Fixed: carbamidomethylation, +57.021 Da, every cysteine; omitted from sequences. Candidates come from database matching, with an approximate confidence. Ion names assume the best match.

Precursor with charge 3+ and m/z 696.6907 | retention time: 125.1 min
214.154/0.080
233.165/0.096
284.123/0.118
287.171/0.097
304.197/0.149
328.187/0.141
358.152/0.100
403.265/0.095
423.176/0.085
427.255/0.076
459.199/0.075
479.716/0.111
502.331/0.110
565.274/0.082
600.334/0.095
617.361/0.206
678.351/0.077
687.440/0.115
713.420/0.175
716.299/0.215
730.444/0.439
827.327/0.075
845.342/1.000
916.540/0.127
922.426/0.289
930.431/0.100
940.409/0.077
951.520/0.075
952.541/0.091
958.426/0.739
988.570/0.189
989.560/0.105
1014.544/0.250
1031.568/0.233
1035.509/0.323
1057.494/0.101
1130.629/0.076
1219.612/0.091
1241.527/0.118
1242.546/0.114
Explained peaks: 287.171: y2-17, 304.197: y2, 328.187: internal-LVD, 358.152: b3, 403.265: y3, 423.176: b8^2, 427.255: internal-VLDV, 459.199: b4, 479.716: b9^2, 502.331: y4, 600.334: y5-17, 617.361: y5, 713.420: y6-17, 716.299: b7, 730.444: y6, 827.327: b8-18, 845.342: b8, 916.540: y8, 930.431: a9, 940.409: b9-18, 958.426: b9, 1014.544: y9-17, 1031.568: y9, 1057.494: b10, 1130.629: y10
First choice: GHYTEGAELVDSVLDVVR(+0.98)K (high, 90%)
Calculated mass: 2087.0535 Da | Matched intensity: 72% | Backbone bonds with an ion: 12 of 18 | Observed mass: 2087.050 Da

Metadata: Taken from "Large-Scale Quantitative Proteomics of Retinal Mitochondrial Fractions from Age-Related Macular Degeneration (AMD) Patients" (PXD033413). The biological source of the sample is Homo sapiens. Experimental condition: material: retinal pigment epithelium, organelle-enriched fraction; clinical group: early AMD (Minnesota Grading System stage 2). Protein digestion was performed with trypsin. Instrument for these spectra: Orbitrap Fusion Lumos.